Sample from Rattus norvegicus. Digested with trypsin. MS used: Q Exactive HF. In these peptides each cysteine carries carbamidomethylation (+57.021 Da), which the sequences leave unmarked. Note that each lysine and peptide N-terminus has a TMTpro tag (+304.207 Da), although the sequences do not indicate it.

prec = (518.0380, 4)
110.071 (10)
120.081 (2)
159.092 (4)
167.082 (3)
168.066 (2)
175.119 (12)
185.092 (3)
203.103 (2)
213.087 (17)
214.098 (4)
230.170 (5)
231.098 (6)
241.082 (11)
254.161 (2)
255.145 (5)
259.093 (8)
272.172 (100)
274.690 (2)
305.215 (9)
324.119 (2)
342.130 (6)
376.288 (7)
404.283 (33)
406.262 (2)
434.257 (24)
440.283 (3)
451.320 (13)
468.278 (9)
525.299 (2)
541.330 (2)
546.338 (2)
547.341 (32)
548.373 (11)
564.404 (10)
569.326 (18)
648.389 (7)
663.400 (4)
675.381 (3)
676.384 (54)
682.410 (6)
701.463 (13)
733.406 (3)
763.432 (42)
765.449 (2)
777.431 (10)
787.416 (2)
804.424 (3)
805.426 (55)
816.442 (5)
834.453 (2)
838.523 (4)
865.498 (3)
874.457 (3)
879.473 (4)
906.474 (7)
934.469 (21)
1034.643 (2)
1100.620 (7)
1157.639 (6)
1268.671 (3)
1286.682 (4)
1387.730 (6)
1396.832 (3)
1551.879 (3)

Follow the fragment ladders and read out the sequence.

Precursor neutral mass is 2068.123 Da (m/z 518.0380, charge state 4+).

Stepping through the y ions from the C-terminus, beginning from water plus a proton (19.018):
y1 451.320: +432.302 = K(+304.21)
y2 564.404: +113.084 = L/I
y3 701.463: +137.059 = H
y4 838.523: +137.060 = H
y6 1100.620: +262.097 = perhaps D + F, or M + M (order unknown)
y7 1157.639: +57.019 = G
y8 1286.682: +129.043 = E
y9 1387.730: +101.048 = T
Spacing between the final y ion and MH+: 681.40 = a gap, not read here

The b series goes from the N-terminus, and its starting value is a proton (1.007):
b1 468.278: +467.271 = Y with the terminal +304.21
b2 569.326: +101.048 = T
b3 682.410: +113.084 = L/I

Partial sequence: YTLTEG[262.097]HHLK. L stands for leucine or isoleucine, which have the same mass.

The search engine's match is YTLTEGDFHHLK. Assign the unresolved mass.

262.097 = DF (calculated 262.095)
Total: 2068.124 Da calculated, 2068.123 Da from the precursor.

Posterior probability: 99%
Assigned peaks: y1 at 451.320, y2 at 564.404, y3 at 701.463, y4 at 838.523, y6 at 1100.620, y7 at 1157.639, y8 at 1286.682, y9 at 1387.730, b1 at 468.278, b2 at 569.326, b3 at 682.410, y8-H2O at 1268.671, b4-H2O at 765.449, a1 at 440.283, a2 at 541.330, immonium H at 110.071, immonium F at 120.081, intact tag at 305.215